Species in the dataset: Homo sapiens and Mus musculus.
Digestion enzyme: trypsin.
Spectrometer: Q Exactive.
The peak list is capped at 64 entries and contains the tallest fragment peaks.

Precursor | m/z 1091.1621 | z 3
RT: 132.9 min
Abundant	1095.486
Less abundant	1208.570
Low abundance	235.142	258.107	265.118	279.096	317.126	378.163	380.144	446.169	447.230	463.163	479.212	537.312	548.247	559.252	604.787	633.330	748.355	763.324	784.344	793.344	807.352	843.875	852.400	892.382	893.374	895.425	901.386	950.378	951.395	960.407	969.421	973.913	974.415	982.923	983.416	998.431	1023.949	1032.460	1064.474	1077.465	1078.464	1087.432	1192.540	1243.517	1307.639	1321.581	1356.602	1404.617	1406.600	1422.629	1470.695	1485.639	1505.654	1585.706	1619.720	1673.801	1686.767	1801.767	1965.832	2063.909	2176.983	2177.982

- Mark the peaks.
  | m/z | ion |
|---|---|
| 447.230 | y4 |
| 633.330 | y6 +SV |
| 748.355 | y7 +D |
| 895.425 | y8 +F |
| 998.431 | y9 +C |
| 1095.486 | y10 +P |
| 548.247 | y10++ |
| 1208.570 | y11 +I |
| 604.787 | y11++ |
| 1307.639 | y12 +V |
| 1470.695 | y13 +Y |
| 317.126 | b3 +GMQ |
| 446.169 | b4 +E |
| 559.252 | b5 +L |
| 852.400 | b8 +GVH |
| 1064.474 | b10 +PD |
| 1192.540 | b11 +Q |
| 1321.581 | b12 +E |
| 1422.629 | b13 +T |
| 1585.706 | b14 +Y |
| 793.344 | b14++ |
| 843.875 | b15++ +T |
| 1801.767 | b16 +D |
| 901.386 | b16++ |
| 982.923 | b17++ +Y |
| 2063.909 | b18 +V |
| 1032.460 | b18++ |
| 2176.983 | b19 +I |
| 1077.465 | y10-H2O |
| 1078.464 | y10-NH3 |
| 1404.617 | b13-H2O |
| 784.344 | b14-H2O++ |
| 892.382 | b16-H2O++ |
| 973.913 | b17-H2O++ |
| 974.415 | b17-NH3++ |
| 1023.949 | b18-NH3++ |
| 258.107 | QE internal |
| 265.118 | TY internal |
| 279.096 | DY internal |
| 378.163 | DYV internal |
| 380.144 | YTD internal |
| 463.163 | PCFD internal |
| 479.212 | TDYV internal |
| 983.416 | b17++ M+1 |
| 2177.982 | b19 M+1 |

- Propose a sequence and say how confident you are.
  GMQELGVHPDQETYTDYVIPCFDSVNSAR, secure

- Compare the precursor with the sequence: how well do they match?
  The calculated value is m/z 1091.1605, and the resulting error is +1.4 ppm.

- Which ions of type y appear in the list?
  y4, y6, y7, y8, y9, y10, y11, y12 and y13.